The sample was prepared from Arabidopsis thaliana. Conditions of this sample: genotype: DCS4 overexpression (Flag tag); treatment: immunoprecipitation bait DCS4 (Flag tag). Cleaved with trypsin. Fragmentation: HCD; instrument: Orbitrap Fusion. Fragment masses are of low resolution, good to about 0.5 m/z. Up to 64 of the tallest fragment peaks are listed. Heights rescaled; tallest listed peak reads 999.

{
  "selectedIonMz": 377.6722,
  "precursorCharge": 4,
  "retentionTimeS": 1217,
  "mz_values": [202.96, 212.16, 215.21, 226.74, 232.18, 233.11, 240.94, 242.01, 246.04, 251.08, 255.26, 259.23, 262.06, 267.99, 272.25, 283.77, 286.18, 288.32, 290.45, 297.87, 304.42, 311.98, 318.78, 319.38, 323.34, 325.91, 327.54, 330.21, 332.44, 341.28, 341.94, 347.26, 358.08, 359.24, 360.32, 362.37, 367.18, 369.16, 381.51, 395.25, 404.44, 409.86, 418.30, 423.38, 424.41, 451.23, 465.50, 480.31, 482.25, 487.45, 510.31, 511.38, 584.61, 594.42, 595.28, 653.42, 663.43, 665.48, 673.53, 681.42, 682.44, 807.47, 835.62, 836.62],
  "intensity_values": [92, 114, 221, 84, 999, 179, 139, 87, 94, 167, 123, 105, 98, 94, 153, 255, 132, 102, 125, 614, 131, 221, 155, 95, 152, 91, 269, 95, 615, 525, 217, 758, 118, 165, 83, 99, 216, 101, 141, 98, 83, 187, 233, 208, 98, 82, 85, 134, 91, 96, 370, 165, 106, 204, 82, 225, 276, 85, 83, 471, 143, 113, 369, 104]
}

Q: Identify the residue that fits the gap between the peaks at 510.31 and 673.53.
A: The gap comes to 163.22. The residue that fits is tyrosine (Y), residue mass 163.06.

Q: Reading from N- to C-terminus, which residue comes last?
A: Arginine, symbol R.

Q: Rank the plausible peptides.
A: REHGNSPGYYDGR
Reliability: 99%

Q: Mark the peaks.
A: 232.18 -> y2, 347.26 -> y3, 332.44 -> b6-H2O++, 297.87 -> b5++, 341.28 -> b6++, 681.42 -> b6, 510.31 -> y4, 835.62 -> b8, 663.43 -> b6-H2O, 418.30 -> b8++, 215.21 -> y2-NH3, 423.38 -> b3, 594.42 -> b5, 511.38 -> y4 iso1, 682.44 -> b6 iso1, 240.94 -> b4++, 480.31 -> b4, 286.18 -> b2, 212.16 -> b3++, 836.62 -> b8 iso1, 330.21 -> y3-NH3, 673.53 -> y5, 595.28 -> b5 iso1

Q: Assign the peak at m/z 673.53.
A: Ion y5 is the peak at m/z 673.53: the last 5 residues (YYDGR), charge 1+.